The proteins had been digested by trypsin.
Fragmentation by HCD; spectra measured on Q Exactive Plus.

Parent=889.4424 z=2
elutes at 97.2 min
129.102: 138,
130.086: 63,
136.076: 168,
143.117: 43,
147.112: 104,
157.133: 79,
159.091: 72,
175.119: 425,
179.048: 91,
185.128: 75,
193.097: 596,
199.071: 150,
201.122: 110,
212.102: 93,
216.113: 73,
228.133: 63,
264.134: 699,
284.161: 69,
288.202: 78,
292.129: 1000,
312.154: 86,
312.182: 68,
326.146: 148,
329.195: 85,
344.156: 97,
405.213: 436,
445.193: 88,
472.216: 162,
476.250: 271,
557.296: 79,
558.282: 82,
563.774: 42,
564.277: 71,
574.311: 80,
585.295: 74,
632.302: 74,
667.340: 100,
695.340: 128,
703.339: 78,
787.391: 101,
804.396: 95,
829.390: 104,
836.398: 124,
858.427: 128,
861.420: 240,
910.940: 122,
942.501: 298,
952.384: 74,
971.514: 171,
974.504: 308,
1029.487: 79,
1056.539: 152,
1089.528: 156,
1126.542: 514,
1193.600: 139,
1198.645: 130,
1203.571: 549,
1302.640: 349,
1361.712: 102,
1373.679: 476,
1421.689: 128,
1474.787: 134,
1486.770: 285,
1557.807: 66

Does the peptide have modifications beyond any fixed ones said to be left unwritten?
Yes, this peptide carries carbamidomethylation on the N-terminus.

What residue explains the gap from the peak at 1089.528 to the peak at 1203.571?
The spacing comes out at 114.043. That corresponds to asparagine (N), residue mass 114.043.

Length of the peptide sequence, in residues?
15 residues in total.

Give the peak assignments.
175.119	y1
312.182	y2
574.311	y4
861.420	y7
1089.528	y9
1203.571	y10
1302.640	y11
1373.679	y12
1486.770	y13
1557.807	y14
292.129	b2
405.213	b3
476.250	b4
804.396	b7
974.504	b9
193.097	a1
264.134	a2
157.133	internal AI-CO
185.128	internal AI
136.076	immonium Y

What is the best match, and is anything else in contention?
{"(+57.02)-YAIAVNDLGTEYVHR": 0.85, "another sequence or form": 0.15}

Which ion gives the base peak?
m/z 292.129 is assigned as b2, that is, the first 2 residues (YA), charge 1+.

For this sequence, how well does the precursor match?
The deviation from the calculated m/z of 889.4470 is -5.2 ppm.

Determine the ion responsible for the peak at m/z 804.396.
Ion b7 is the peak at m/z 804.396: the first 7 residues (YAIAVND), charge 1+.

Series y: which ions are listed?
y1, y2, y4, y7, y9, y10, y11, y12, y13 and y14.